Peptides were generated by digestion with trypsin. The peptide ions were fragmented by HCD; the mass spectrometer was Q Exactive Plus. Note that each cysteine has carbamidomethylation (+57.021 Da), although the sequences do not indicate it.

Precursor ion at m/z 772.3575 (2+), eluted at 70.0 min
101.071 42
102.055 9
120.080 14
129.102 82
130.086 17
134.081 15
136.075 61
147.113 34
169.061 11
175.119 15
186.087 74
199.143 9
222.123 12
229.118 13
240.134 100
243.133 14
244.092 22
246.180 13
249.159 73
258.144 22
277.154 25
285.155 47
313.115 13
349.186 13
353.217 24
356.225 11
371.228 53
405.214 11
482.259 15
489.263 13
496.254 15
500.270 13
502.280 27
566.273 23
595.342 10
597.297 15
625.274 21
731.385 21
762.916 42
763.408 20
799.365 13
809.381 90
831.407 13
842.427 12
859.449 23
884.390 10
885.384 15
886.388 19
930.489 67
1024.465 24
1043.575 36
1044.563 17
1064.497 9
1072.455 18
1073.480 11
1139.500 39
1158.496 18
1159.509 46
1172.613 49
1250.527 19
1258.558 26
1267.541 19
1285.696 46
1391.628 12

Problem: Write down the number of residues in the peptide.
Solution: The peptide has 12 residues.

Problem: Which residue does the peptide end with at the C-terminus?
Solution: Lysine [K].

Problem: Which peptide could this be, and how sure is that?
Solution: YLQDSQPDTFW(+15.99)K
Estimated confidence: 90%

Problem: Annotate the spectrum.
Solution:
y1: 147.11
y2: 349.19
y3: 496.25
y4: 597.30
y6: 809.38
y8: 1024.47
y9: 1139.50
y10: 1267.54
b2: 277.15
b3: 405.21
y1-H2O: 129.10
y1-NH3: 130.09
y10-NH3: 1250.53
y10-H2O++: 625.27
a2: 249.16
imm. Q: 101.07
imm. F: 120.08
imm. Y: 136.08

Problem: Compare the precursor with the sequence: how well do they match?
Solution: The theoretical value, m/z 772.3568, yields a relative error of +0.9 ppm.

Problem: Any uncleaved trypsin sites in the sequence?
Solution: No missed cleavages.

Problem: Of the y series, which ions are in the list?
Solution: y1, y2, y3, y4, y6, y8, y9 and y10.

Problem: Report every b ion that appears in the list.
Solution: b2 and b3.